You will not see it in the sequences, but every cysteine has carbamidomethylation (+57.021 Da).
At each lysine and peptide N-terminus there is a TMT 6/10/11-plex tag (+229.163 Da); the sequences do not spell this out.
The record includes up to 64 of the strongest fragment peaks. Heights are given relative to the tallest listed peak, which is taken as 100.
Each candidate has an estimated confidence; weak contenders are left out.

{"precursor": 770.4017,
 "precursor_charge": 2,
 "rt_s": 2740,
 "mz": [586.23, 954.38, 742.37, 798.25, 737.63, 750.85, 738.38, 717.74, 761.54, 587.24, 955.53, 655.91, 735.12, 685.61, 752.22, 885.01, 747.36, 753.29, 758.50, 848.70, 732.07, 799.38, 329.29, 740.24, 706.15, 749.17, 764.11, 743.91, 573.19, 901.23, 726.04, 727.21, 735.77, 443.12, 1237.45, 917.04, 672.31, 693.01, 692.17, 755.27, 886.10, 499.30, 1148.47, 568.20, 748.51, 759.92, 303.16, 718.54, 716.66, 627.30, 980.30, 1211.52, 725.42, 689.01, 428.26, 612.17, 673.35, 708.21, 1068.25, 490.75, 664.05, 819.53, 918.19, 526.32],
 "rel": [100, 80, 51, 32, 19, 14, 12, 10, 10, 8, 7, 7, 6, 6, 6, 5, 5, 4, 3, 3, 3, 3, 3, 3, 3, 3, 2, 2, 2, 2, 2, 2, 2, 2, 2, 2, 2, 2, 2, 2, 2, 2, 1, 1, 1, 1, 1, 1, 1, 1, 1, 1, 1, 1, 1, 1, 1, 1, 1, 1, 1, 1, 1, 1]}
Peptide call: VVAQDPDPGEAGR
P(correct): 0.99
Chemical formula: C62[13C]4H107N18[15N]O23
Calculated mass: 1538.7892 Da
Precursor mass error: -0.2 ppm
Matched intensity: 64%
Backbone bonds with an ion: 4 of 12
Species: Mus musculus
Stretches of unproven order: V2-D5, P6-D7, P8-E10, A11-R13
Annotated peaks: {"y(6)": 586.23, "y(8)": 798.25, "b(1)": 329.29, "b(5)": 742.37, "b(7)": 954.38, "b(10)": 1237.45, "precursor-H2O(2+)": 761.54, "y(6) 13C": 587.24, "y(8) 13C": 799.38, "b(7) 13C": 955.53}

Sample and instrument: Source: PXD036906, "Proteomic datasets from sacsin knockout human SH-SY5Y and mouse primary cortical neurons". Material from Mus musculus was analysed. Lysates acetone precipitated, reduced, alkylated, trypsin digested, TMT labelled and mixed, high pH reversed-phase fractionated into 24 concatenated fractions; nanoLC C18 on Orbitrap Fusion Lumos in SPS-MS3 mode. Digestion: trypsin. Frag. method: CID. MS2 resolution: low (0.5 m/z tolerance).